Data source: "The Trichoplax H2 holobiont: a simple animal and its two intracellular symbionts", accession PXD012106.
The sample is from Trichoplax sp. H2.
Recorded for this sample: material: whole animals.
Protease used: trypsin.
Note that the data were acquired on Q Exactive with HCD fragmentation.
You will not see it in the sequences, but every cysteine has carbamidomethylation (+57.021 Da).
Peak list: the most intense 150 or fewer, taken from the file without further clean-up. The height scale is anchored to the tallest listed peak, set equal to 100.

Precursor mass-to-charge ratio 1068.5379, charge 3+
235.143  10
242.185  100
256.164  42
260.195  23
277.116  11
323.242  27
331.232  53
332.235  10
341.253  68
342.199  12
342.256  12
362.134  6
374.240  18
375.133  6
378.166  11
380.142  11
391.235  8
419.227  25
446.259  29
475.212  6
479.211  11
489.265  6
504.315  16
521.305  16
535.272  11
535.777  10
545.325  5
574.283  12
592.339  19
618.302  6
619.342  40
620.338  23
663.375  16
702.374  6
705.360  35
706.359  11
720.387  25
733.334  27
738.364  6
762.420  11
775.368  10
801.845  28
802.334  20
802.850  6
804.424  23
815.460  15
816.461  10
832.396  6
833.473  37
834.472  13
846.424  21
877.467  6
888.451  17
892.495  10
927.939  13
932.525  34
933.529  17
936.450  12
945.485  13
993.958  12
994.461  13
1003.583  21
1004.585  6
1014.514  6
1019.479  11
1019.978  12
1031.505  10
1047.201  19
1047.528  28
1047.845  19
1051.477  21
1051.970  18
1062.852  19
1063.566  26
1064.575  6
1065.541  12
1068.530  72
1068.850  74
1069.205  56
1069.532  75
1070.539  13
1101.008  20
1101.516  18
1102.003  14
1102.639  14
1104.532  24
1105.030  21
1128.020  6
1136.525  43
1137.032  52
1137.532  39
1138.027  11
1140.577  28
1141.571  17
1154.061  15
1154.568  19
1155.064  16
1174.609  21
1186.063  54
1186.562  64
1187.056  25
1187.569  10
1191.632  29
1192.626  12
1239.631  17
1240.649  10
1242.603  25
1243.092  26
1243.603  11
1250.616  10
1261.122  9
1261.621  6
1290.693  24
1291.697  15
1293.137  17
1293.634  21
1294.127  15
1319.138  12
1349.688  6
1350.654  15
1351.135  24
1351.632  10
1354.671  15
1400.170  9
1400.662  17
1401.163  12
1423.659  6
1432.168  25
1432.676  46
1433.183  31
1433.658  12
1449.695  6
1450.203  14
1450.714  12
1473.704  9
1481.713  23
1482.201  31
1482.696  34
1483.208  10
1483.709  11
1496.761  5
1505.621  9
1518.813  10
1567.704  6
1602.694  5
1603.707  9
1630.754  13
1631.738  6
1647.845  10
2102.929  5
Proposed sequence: LKVYDTIVAVDDQLM(ox)EDVAHQVCVDALK - 99%
PTMs: oxidation on M15 | Elemental formula: C139H227N35O47S2 | Calculated monoisotopic mass: 3202.5890 Da | Mass error: +0.9 ppm | Share of listed intensity explained: 59% | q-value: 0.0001 | Observed mass: 3202.592 Da
Fragment matches: b2 242.19; p+++ 1068.53; b3 341.25; y21++ isotope 1186.56; y21++ 1186.06; y3 331.23; y20++ isotope 1137.03; y25++ isotope 1432.68; y20++ 1136.53; b5 619.34; y20++ 2nd isotope 1137.53; b7 833.47; y6 705.36; y25++ 2nd isotope 1433.18; y4 446.26; p-CH4SO+++ isotope 1047.53; y10 1140.58; b3-H2O 323.24; y22++ 1242.60; y21++ 2nd isotope 1187.06; y25++ 1432.17; b6 720.39; y20-CH4SO++ 1104.53; y2 260.20; y26++ 1481.71; y7 804.42; y18++ 1051.48; y20-CH4SO++ isotope 1105.03; y23++ isotope 1293.63; b9 1003.58; y19++ 1101.01; y21-CH4SO++ isotope 1154.57; p-CH4SO+++ 1047.20; p-NH3+++ 1062.85; y19++ isotope 1101.52; y18++ isotope 1051.97; y23++ 1293.14; y10 isotope 1141.57; y11 1239.63; y25-CH4SO++ isotope 1400.66; y21-CH4SO++ 2nd isotope 1155.06; b4 504.32; b7-H2O 815.46; y21-CH4SO++ 1154.06; y24++ 1350.65; y12 1354.67; y23++ 2nd isotope 1294.13; b10 1102.64; y14 1630.75; b7 isotope 834.47; y17++ isotope 994.46; y16-NH3++ 927.94; y18-CH4SO++ isotope 1019.98; b3 isotope 342.26; y16++ 936.45; y17++ 993.96; y25-CH4SO++ 2nd isotope 1401.16; y6 isotope 706.36; internal VYDT 479.21; y20++ 3rd isotope 1138.03; internal VYD 378.17; y9++ 535.27; internal YDT 380.14; y18-CH4SO++ 1019.48; y3 isotope 332.24; y9++ isotope 535.78; b7-H2O isotope 816.46; y23-CH4SO++ 1261.12; y25-CH4SO++ 1400.17; b6-H2O 702.37; y23-CH4SO++ isotope 1261.62; y25-NH3++ 1423.66; internal YDT-H2O 362.13; y20-NH3++ 1128.02; internal CVD 375.13; b9 isotope 1004.59; y5 545.33